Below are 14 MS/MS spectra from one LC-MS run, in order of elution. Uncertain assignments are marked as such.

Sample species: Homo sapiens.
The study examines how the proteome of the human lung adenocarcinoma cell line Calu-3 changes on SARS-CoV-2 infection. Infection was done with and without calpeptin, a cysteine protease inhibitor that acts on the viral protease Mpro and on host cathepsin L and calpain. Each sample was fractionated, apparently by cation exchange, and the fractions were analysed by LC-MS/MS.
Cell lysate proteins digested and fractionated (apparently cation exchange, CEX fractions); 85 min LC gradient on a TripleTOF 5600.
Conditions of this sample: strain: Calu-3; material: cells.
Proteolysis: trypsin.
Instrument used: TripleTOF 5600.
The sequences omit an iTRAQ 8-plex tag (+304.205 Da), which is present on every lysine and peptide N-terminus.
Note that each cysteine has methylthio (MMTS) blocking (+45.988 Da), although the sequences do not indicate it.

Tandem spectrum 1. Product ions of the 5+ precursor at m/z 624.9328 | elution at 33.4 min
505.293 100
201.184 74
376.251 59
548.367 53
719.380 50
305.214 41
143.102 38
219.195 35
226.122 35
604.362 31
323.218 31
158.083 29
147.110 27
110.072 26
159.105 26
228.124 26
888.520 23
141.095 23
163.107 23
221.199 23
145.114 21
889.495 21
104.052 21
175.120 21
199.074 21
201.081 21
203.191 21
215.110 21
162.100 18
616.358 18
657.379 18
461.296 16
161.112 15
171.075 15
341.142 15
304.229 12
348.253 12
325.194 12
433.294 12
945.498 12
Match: AEVDMDTDAPQVSHKPGGEPK (probable, 90%)
Modifications: only the fixed ones
Intensity explained: 37%
Bond coverage: 6 of 20
Peaks accounted for:
y2 +PK 548.367
y6 888.520
b1 +A 376.251
b2 +E 505.293
b3 +V 604.362
b4 +D 719.380
a1 348.253
immonium M 104.052
immonium H 110.072
cleaved tag 305.214

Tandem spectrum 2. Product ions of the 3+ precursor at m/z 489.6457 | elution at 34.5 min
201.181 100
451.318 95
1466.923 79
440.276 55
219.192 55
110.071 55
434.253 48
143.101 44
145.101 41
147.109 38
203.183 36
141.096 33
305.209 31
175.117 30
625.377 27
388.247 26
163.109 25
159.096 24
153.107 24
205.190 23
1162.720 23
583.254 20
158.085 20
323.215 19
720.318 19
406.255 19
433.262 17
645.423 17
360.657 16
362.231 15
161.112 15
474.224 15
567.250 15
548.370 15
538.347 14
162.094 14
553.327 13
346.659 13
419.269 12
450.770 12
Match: TFLRPPK (probable, 90%)
Modifications: only the fixed ones
Intensity explained: 21%
Bond coverage: 5 of 6
Peaks accounted for:
y1 +K 451.318
y2 +P 548.370
y3 +P 645.423
y3²⁺ 323.215
b1 +T 406.255
b2 +F 553.327
precursor 1466.923

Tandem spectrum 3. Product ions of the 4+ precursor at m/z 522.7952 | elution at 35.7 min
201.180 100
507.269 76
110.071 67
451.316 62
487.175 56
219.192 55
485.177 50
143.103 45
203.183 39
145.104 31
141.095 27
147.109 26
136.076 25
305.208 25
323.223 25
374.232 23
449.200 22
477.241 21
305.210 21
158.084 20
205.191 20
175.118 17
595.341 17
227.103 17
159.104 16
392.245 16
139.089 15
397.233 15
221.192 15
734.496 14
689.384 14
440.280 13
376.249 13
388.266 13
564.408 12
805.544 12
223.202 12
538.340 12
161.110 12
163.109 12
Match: SDPEGENIHAGLLK (probable, 90%)
Modifications: only the fixed ones
Intensity explained: 25%
Bond coverage: 6 of 13
Peaks accounted for:
y1 +K 451.316
y2 +L 564.408
y4 +GL 734.496
y5 +A 805.544
b1 +S 392.245
b2 +D 507.269
immonium H 110.071
cleaved tag 305.210

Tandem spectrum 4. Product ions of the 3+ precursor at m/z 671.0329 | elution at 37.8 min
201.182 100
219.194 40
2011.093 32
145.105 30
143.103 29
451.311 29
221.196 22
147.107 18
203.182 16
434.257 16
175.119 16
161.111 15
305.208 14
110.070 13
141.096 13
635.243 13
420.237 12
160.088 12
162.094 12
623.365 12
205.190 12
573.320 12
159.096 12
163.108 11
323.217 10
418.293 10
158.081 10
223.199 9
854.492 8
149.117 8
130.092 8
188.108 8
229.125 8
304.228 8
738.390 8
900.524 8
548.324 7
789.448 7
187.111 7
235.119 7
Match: EIVRDLDQDGDK (probable, 90%)
Modifications: only the fixed ones
Intensity explained: 19%
Bond coverage: 5 of 11
Peaks accounted for:
y1 +K 451.311
y3 +GD 623.365
y4 +D 738.390
b1 +E 434.257
b7²⁺ 573.320
y2-H2O 548.324
b5-NH3 900.524
precursor 2011.093

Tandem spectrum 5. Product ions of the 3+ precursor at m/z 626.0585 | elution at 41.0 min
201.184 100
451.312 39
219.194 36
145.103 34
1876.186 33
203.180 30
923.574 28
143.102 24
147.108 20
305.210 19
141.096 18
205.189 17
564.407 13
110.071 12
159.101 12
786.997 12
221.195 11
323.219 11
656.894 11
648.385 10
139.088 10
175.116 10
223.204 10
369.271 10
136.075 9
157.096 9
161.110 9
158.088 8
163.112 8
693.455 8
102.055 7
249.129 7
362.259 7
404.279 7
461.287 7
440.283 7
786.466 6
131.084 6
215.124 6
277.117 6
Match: KGEIFELK (confident, 98%)
Modifications: only the fixed ones
Intensity explained: 23%
Bond coverage: 4 of 7
Peaks accounted for:
y1 +K 451.312
y2 +L 564.407
y3 +E 693.455
b3 +KGE 923.574
b6²⁺ +IFE 656.894
b6-NH3²⁺ 648.385
precursor 1876.186
immonium E 102.055

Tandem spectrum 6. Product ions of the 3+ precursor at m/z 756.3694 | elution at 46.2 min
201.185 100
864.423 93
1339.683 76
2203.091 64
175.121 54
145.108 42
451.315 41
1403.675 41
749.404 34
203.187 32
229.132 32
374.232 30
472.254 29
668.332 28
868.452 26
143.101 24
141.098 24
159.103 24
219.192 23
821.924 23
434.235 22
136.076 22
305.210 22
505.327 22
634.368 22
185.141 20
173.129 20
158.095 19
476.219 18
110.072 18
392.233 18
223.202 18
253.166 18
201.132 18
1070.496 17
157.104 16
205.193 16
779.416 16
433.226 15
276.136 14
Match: SLEDDIRSDTSFM(ox)FQR (probable, 90%)
Modifications: oxidation on M13
Intensity explained: 29%
Bond coverage: 6 of 15
Peaks accounted for:
y1 +R 175.121
y11 1403.675
b2 +SL 505.327
b3 +E 634.368
b4 +D 749.404
b5 +D 864.423
b9²⁺ 668.332
y1-NH3 158.095
y3-NH3 433.226
cleaved tag 305.210

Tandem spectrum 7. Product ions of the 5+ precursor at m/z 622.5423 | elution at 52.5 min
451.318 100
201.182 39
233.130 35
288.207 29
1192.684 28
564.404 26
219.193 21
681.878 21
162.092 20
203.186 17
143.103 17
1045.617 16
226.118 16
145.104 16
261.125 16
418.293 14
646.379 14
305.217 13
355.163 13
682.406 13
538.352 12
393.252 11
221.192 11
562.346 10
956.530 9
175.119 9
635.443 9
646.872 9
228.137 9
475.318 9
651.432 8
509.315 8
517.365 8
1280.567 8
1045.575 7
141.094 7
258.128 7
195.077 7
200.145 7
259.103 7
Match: RNIPPYFVALVPQEEELDDQK (probable, 90%)
Modifications: only the fixed ones
Intensity explained: 28%
Bond coverage: 5 of 20
Peaks accounted for:
y1 +K 451.318
b4²⁺ 393.252
b6 +PY 1045.617
b7 +F 1192.684
b8²⁺ +V 646.379
int(PQE) 355.163

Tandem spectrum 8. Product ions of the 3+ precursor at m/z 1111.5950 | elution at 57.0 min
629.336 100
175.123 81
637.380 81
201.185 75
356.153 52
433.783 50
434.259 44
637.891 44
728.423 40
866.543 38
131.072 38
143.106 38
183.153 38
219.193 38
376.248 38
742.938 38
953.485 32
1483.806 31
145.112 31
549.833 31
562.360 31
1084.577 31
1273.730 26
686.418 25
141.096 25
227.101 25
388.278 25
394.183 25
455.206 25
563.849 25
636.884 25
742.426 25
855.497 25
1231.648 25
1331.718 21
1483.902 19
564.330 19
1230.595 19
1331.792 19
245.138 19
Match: EKPYFPIPEEYTFIQNVPLEDR (probable, 90%)
Modifications: only the fixed ones
Intensity explained: 38%
Bond coverage: 9 of 21
Peaks accounted for:
y1 +R 175.123
y5 629.336
y11 1331.718
b1 +E 434.259
b2 +K 866.543
b2²⁺ 433.783
b4²⁺ +PY 563.849
b5 +F 1273.730
b5²⁺ 637.380
b7 +PI 1483.902
b9²⁺ +PE 855.497
y8-NH3 953.485

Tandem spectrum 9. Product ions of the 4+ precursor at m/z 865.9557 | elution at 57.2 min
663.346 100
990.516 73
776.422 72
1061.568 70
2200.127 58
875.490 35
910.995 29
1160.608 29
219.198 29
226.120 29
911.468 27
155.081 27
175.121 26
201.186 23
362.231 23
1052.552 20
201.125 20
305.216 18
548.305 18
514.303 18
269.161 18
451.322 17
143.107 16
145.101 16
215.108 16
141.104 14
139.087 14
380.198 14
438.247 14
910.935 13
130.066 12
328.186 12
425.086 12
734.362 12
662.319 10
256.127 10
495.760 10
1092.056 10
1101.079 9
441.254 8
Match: GWDLVDAVTPGPQPTLEQLEEGGPRPLER (probable, 90%)
Modifications: only the fixed ones
Intensity explained: 64%
Bond coverage: 13 of 28
Peaks accounted for:
y1 +R 175.121
y4 +PLE 514.303
y8²⁺ 441.254
y16²⁺ 910.995
y20 2200.127
b1 +G 362.231
b2 +W 548.305
b3 +D 663.346
b4 +L 776.422
b5 +V 875.490
b6 +D 990.516
b7 +A 1061.568
b8 +V 1160.608
y20-NH3²⁺ 1092.056
int(PG) 155.081
int(PQ) 226.120
int(TPG) 256.127
int(DLV) 328.186

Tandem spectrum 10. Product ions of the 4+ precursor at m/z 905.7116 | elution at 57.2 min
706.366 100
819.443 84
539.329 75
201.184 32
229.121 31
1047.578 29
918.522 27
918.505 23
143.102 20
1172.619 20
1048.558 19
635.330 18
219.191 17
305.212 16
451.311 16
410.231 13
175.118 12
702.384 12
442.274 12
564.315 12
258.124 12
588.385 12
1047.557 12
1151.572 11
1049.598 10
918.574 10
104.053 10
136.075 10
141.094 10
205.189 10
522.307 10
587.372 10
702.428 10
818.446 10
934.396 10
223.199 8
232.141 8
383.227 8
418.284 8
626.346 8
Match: SGDAAIVEMVPGKPMCVESFSQYPPLGR (probable, 90%)
Modifications: only the fixed ones
Intensity explained: 53%
Bond coverage: 11 of 27
Peaks accounted for:
y1 +R 175.118
y2 +G 232.141
y4 +PL 442.274
y5 +P 539.329
y6 +Y 702.384
y10 1151.572
b4 635.330
b5 +A 706.366
b6 +I 819.443
b7 +V 918.522
b8 +E 1047.557
y5-NH3 522.307
immonium M 104.053
immonium Y 136.075
cleaved tag 305.212

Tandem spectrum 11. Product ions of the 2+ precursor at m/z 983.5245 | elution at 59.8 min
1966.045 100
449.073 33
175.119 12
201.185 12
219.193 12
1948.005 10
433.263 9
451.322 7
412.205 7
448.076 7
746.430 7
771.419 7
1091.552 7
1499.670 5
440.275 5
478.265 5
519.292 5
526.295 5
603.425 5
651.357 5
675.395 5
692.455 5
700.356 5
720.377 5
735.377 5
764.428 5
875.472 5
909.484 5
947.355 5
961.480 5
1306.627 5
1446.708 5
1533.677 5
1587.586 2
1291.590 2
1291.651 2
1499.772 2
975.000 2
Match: QEIAEAQQLITICR (probable, 90%)
Modifications: only the fixed ones
Intensity explained: 16%
Bond coverage: 6 of 13
Peaks accounted for:
y1 +R 175.119
y6 764.428
y9 +AQQ 1091.552
y11 +AE 1291.651
b1 +Q 433.263
b3 +EI 675.395
b4 +A 746.430
b5 +E 875.472
precursor-NH3²⁺ 975.000

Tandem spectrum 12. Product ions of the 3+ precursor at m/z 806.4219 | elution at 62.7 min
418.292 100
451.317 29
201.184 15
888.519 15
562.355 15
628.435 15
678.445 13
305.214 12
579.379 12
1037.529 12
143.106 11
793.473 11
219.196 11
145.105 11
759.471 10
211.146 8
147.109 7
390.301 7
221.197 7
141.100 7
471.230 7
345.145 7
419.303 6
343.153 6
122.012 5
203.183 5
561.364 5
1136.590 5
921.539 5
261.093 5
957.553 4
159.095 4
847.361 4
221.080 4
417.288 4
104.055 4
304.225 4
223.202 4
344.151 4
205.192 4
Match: LPLMECVQMTQDVQK (confident, 99%)
Modifications: only the fixed ones
Intensity explained: 68%
Bond coverage: 11 of 14
Peaks accounted for:
y1 +K 451.317
y2 +Q 579.379
y3 +V 678.445
y4 +D 793.473
y5 +Q 921.539
b1 +L 418.292
b3 +PL 628.435
b4 +M 759.471
b5 +E 888.519
b6 +C 1037.529
b7 +V 1136.590
y2-H2O 561.364
y2-NH3 562.355
a1 390.301
int(PL) 211.146
int(ME) 261.093
int(PLME) 471.230
immonium M 104.055
cleaved tag 305.214

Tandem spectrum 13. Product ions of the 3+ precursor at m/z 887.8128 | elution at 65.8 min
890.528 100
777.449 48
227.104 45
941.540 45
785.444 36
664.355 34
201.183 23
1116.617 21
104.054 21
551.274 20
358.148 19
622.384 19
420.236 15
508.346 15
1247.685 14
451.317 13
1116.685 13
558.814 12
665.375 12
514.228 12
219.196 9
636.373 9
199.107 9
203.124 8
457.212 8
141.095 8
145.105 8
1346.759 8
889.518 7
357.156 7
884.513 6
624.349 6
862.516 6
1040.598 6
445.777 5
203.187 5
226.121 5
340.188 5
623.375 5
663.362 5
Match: DMIILPEMVGSMVGVYNGK (confident, 99%)
Modifications: only the fixed ones
Intensity explained: 76%
Bond coverage: 15 of 18
Peaks accounted for:
y1 +K 451.317
y2 +G 508.346
y3 +N 622.384
y4 +Y 785.444
y5 +V 884.513
y6 +G 941.540
y7 +V 1040.598
b1 +D 420.236
b2 +M 551.274
b3 +I 664.355
b4 +I 777.449
b5 +L 890.528
b7 +PE 1116.617
b8 +M 1247.685
b9 +V 1346.759
a3 636.373
int(PE-CO) 199.107
int(PE) 227.104
int(LPE) 340.188
int(PEMV) 457.212
int(PEMVG) 514.228
immonium M 104.054

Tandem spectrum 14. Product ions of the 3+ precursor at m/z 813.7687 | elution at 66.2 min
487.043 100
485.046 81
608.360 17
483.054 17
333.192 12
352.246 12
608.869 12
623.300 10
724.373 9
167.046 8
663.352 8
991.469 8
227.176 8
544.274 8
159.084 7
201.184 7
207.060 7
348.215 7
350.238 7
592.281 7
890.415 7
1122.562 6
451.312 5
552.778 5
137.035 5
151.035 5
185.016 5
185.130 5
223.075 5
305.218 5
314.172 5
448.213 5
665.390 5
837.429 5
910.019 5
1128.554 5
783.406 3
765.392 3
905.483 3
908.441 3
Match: DQANDGLSSALLILYLDSAR (possible, 60%)
Peaks accounted for:
y3 +SAR 333.192
y4 +D 448.213
y6 +YL 724.373
y5-NH3 544.274